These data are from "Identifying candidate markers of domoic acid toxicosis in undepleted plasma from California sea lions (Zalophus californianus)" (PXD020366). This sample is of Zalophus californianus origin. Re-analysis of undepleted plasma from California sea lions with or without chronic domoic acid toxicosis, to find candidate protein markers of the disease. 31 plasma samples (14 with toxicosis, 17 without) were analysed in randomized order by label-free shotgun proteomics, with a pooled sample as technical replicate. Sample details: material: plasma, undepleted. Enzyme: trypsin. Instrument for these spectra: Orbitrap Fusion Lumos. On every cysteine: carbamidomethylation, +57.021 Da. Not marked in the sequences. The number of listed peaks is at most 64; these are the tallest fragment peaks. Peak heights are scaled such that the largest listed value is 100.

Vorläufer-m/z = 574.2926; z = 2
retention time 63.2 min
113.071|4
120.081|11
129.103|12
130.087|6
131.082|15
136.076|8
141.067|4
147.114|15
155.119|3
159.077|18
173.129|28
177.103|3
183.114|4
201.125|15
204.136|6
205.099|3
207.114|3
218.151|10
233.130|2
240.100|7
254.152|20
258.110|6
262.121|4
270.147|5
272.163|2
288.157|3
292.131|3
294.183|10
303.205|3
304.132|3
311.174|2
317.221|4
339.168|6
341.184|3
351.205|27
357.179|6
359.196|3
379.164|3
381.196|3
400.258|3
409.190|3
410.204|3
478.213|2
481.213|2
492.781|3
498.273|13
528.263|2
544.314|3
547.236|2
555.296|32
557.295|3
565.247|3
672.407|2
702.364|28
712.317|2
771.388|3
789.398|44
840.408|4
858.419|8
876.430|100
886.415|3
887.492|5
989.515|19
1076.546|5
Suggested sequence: ASLSSFGFGFK
How sure: near certain
PTMs: none
Molecular formula: C55H78N12O15
Monoisotopic mass: 1146.5710 Da
Precursor mass error: -0.3 ppm
Bond coverage: 10 of 10
Protein match: Complement component C8 beta chain (C8B, A0A6J2C621)
Protein positions: 249-259
Protein's organism: Zalophus californianus
Order not shown by the fragments: none
Explained peaks: 120.081 (F immonium), 129.103 (y1-H2O), 130.087 (y1-NH3), 131.082 (a2), 141.067 (b2-H2O), 147.114 (y1), 159.077 (b2), 173.129 (SL-CO internal), 177.103 (FG-CO internal), 183.114 (SL-H2O internal), 201.125 (SL internal), 205.099 (FG internal), 254.152 (b3-H2O), 262.121 (GFG internal), 270.147 (SLS-H2O internal), 272.163 (b3), 288.157 (SLS internal), 292.131 (SFG internal), 294.183 (y2), 341.184 (b4-H2O), 351.205 (y3), 359.196 (b4), 379.164 (SSFG internal), 409.190 (FGFG internal), 498.273 (y4), 555.296 (y5), 702.364 (y6), 771.388 (y7-H2O), 789.398 (y7), 858.419 (y8-H2O), 876.430 (y8), 989.515 (y9), 1076.546 (y10)